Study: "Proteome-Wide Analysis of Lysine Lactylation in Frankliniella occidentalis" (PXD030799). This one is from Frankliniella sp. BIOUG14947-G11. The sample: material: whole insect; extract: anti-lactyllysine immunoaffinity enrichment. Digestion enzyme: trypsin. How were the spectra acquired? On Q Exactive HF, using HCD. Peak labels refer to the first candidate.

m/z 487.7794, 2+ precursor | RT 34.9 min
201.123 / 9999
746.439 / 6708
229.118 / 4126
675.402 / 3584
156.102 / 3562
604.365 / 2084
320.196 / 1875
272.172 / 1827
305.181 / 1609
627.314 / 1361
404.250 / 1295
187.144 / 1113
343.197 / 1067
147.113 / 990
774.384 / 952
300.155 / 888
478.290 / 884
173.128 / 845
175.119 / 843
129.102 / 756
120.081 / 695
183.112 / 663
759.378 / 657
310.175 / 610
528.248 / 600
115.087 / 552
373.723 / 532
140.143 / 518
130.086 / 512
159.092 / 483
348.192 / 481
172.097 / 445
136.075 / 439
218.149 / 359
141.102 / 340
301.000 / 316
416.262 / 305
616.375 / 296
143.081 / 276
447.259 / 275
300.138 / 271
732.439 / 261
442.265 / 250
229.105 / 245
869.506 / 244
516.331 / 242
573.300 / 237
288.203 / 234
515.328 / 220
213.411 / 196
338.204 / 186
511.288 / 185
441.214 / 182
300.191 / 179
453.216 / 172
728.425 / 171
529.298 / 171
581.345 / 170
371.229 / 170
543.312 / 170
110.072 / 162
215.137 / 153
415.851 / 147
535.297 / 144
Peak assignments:
147.113	y1 +K
218.149	y2 +A
305.181	y3 +S
404.250	y4 +V
604.365	y5 +K[Lactyl]
675.402	y6 +A
338.204	y6^2+
746.439	y7 +A
373.723	y7^2+
229.118	b2 +DL
300.155	b3 +A
129.102	y1-18
130.086	y1-17
728.425	y7-18
201.123	a2
115.087	internal-AA-28
143.081	internal-AA
300.191	internal-K[Lactyl]V
343.197	internal-AAK[Lactyl]
371.229	internal-AK[Lactyl]V
442.265	internal-AAK[Lactyl]V
Proposed peptide: DLAAK[Lactyl]VSAK
Probability correct: 0.75
Not ruled out: something unlisted (prob. 0.25)